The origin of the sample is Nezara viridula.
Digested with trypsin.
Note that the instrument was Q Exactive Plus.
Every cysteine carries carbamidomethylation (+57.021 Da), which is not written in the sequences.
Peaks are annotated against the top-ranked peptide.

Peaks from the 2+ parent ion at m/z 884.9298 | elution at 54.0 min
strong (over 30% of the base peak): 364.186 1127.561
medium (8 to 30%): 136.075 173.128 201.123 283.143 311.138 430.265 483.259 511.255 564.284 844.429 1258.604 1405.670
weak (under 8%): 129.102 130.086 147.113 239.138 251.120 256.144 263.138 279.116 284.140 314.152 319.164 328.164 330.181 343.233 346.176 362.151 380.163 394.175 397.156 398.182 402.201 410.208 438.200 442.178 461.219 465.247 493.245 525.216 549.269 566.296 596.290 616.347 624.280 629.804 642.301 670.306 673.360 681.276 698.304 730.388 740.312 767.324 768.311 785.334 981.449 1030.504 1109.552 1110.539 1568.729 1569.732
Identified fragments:
147.11 y1+
343.23 y3+
430.27 y4+
616.35 y5+
673.36 y6+
730.39 y7+
844.43 y8+
1030.50 y9+
1127.56 y10+
564.28 y10++
1258.60 y11+
629.80 y11++
1405.67 y12+
1568.73 y13+
201.12 b2+
364.19 b3+
511.26 b4+
642.30 b5+
129.10 y1-H2O+
130.09 y1-NH3+
1109.55 y10-H2O+
1110.54 y10-NH3+
346.18 b3-H2O+
493.25 b4-H2O+
624.28 b5-H2O+
173.13 a2+
483.26 a4+
251.12 int FM-CO
256.14 int PW-CO
263.14 int VY
279.12 int FM
283.14 int YF-CO
284.14 int PW
311.14 int YF
398.18 int PWN
410.21 int VYF
442.18 int YFM
698.30 int PWNGGW
136.08 immonium Y
1569.73 y13+ isotope
Peptide call: TVYFMPWNGGWSPVK (0.99)
Modified residues: none | Precursor error: +0.4 ppm | Bond coverage: 12 of 14 | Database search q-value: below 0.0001 | Precursor neutral mass: 1767.845 Da | Order not shown by the fragments: T1-V2, P13-V14